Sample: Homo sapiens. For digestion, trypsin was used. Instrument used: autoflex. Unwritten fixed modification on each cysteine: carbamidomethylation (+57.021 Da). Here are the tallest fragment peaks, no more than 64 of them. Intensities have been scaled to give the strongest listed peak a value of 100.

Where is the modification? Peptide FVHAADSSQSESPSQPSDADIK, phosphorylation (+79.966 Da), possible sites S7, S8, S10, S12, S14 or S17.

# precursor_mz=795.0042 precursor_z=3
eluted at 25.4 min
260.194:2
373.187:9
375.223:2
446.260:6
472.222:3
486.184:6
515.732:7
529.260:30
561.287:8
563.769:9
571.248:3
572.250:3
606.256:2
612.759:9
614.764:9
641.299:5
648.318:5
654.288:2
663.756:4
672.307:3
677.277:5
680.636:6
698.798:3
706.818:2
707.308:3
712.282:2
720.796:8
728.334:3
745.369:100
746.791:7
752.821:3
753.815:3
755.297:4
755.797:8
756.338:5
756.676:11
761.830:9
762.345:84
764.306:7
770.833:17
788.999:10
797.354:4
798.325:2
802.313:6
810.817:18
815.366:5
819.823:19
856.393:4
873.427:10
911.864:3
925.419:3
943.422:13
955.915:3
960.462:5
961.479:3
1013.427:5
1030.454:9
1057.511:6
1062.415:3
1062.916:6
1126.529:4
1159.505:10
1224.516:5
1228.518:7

The peptide is FVHAADSSQSES(ph)PSQPSDADIK, with the modification on S12. A modification at S12 accounts for y11++ at 612.759, b10 at 1030.454 and b11 at 1159.505, whereas one at S10 does not. The observation of y10++ at 529.260, y9 at 960.462 and y10 at 1057.511 is consistent with S12 and inconsistent with S14. A modification at S12 accounts for y11++ at 612.759, b10 at 1030.454 and b11 at 1159.505, whereas one at S8 does not.

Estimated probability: 0.99
Identified fragments: 260.194 y2, 375.223 y3, 446.260 y4, 561.287 y5, 648.318 y6, 745.369 y7, 373.187 y7++, 873.427 y8, 960.462 y9, 1057.511 y10, 529.260 y10++, 1224.516 y11, 612.759 y11++, 677.277 y12++, 720.796 y13++, 641.299 b6, 728.334 b7, 815.366 b8, 943.422 b9, 1030.454 b10, 515.732 b10++, 1159.505 b11, 663.756 b12++, 712.282 b13++, 755.797 b14++, 819.823 b15++, 911.864 b17++, 1062.415 b20++, 856.393 y8-NH3, 1126.529 y11-H3PO4, 563.769 y11-H3PO4++, 797.354 b8-H2O, 925.419 b9-H2O, 1013.427 b10-NH3, 571.248 b11-H2O++, 1228.518 b12-H3PO4, 614.764 b12-H3PO4++, 746.791 b14-H2O++, 770.833 b15-H3PO4++, 810.817 b15-H2O++, 955.915 b19-H3PO4++, 762.345 prec-H3PO4+++, 788.999 prec-H2O+++, 486.184 int(PSDAD), 1062.916 b20++ isotope